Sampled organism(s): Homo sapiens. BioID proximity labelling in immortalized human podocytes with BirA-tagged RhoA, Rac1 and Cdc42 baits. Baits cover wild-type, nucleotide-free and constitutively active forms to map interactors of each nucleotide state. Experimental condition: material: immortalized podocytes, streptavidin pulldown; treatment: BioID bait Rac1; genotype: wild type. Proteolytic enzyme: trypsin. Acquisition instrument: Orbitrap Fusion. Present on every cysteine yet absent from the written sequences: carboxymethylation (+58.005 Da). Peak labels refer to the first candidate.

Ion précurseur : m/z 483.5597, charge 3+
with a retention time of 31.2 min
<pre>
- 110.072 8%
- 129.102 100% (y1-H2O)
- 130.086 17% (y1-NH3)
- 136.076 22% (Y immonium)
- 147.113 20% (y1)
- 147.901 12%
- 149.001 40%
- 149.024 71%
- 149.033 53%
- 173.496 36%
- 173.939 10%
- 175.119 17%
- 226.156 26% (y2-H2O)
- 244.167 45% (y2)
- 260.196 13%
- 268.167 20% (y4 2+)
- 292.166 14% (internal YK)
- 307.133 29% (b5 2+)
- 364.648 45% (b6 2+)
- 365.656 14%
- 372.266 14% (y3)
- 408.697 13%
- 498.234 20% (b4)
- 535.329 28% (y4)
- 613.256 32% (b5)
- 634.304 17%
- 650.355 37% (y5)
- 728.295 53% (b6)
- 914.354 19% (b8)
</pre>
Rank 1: PRDEDDADYKPK
Assignment confidence: 99%
Modified residues: none
Calculated monoisotopic mass: 1447.6579 Da
Error: -0.5 ppm
Cleavages seen: 8 of 11
Protein's organism: Homo sapiens
Neutral mass: 1447.657 Da
Residues whose order the peaks leave open: P1-E4